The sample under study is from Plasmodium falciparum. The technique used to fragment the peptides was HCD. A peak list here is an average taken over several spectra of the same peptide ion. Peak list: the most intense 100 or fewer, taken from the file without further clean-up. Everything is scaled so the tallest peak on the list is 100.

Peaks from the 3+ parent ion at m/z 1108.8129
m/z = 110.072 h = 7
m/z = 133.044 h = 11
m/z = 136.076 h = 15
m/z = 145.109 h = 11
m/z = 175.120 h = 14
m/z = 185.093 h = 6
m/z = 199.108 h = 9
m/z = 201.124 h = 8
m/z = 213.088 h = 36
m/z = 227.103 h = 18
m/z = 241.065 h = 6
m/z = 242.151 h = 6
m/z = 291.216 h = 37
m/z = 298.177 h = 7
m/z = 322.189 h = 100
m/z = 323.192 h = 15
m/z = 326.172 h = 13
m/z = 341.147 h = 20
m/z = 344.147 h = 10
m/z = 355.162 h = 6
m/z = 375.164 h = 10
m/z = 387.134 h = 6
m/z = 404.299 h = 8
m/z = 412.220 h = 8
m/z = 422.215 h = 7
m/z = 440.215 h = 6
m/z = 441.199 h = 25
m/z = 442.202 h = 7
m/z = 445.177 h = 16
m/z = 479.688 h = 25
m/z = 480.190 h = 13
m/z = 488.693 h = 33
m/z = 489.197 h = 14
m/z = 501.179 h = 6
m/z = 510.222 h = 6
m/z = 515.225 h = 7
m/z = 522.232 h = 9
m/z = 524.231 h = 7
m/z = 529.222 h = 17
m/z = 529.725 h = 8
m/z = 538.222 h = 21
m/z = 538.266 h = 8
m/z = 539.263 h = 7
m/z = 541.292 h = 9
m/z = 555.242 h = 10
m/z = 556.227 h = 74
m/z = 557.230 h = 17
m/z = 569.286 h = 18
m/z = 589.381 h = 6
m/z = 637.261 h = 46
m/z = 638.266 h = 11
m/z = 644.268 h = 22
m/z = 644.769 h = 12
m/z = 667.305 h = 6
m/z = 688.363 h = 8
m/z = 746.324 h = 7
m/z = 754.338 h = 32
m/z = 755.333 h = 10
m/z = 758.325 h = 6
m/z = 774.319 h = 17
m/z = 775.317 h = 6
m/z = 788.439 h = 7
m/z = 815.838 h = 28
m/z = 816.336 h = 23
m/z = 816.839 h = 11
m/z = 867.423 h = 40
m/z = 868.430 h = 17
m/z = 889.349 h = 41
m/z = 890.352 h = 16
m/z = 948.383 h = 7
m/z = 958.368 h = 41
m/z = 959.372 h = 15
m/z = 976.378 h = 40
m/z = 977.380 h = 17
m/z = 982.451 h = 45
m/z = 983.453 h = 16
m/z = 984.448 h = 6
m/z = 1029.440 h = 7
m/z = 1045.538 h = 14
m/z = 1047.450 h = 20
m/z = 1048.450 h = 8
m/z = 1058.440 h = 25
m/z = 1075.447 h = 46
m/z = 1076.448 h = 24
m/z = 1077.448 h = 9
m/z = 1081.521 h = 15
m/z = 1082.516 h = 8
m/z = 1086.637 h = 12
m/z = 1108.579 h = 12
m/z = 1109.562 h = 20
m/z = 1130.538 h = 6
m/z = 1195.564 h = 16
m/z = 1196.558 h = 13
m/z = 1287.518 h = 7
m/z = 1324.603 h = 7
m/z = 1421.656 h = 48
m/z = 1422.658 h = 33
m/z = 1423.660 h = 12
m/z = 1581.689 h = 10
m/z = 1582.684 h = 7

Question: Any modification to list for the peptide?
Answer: Yes. What should be reported: an iTRAQ 4-plex tag on the N-terminus and carbamidomethylation on C15.

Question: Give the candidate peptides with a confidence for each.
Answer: [+144.1021]-DDFDHDSVPDIDDIC[+57.0215]PENVDISETDFR
Assignment confidence: almost certain

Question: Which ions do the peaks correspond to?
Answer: imm. H at 110.072, imm. C(cam) at 133.044, intact tag at 145.109, y(1) at 175.120, internal PD-CO at 185.093, internal PE-CO at 199.108, internal IS at 201.124, internal PD at 213.088, internal PE at 227.103, y(2) at 322.189, y(2) 13C at 323.192, internal PDI at 326.172, internal PEN at 341.147, internal DID at 344.147, b(2) at 375.164, internal C[+57.0215]PE at 387.134, internal PENV at 440.215, internal PDID at 441.199, internal PDID 13C at 442.202, b(6) 2+ at 445.177, b(7)-H2O 2+ at 479.688, b(7)-H2O 2+ 13C at 480.190, b(7) 2+ at 488.693, b(7) 2+ 13C at 489.197, internal C[+57.0215]PEN at 501.179, b(3) at 522.232, b(8)-H2O 2+ at 529.222, b(8)-H2O 2+ 13C at 529.725, y(4) at 538.266, internal PENVD at 555.242, internal PDIDD at 556.227, internal PDIDD 13C at 557.230, b(4) at 637.261, b(4) 13C at 638.266, b(10) 2+ at 644.268, b(10) 2+ 13C at 644.769, y(5) at 667.305, a(5) at 746.324, y(6) at 754.338, y(6) 13C at 755.333, b(12) 2+ at 758.325, b(5) at 774.319, b(5) 13C at 775.317, b(13) 2+ at 815.838, b(13) 2+ 13C at 816.336, b(13) 2+ 13C2 at 816.839, y(7) at 867.423, y(7) 13C at 868.430, b(6) at 889.349, b(6) 13C at 890.352, a(7) at 948.383, b(7)-H2O at 958.368, b(7)-H2O 13C at 959.372, b(7) at 976.378, b(7) 13C at 977.380, y(8) at 982.451, y(8) 13C at 983.453, y(8) 13C2 at 984.448, a(8) at 1047.450, a(8) 13C at 1048.450, b(8) at 1075.447, b(8) 13C at 1076.448, b(8) 13C2 at 1077.448, y(9) at 1081.521, y(9) 13C at 1082.516, y(10) at 1195.564, y(10) 13C at 1196.558, b(10) at 1287.518, y(11) at 1324.603, y(12) at 1421.656, y(12) 13C at 1422.658, y(12) 13C2 at 1423.660, y(13) at 1581.689, y(13) 13C at 1582.684

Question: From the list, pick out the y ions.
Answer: y1, y2, y4, y5, y6, y7, y8, y9, y10, y11, y12 and y13.

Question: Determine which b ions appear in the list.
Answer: b2, b3, b4, b5, b6, b7, b8, b10, b12 and b13.